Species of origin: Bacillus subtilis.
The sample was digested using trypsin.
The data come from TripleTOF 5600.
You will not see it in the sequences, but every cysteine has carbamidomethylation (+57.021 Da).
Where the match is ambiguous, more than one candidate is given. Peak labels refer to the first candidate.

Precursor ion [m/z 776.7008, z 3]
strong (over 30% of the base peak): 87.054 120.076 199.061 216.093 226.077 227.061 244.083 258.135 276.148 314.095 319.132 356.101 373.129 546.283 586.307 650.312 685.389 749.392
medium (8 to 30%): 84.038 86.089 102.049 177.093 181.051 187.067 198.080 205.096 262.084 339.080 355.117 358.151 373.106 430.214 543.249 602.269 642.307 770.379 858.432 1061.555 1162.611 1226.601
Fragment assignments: 87.054 = a1 | 373.129 = b3 | 543.249 = b5 | 642.307 = b6 | 650.312 = y5 | 685.389 = y6-CH4SO | 749.392 = y6
Proposed peptides:
* NEEIGVGFNAATGEW[Trp->Kynurenin]VNM[Oxidation]IEK, 35%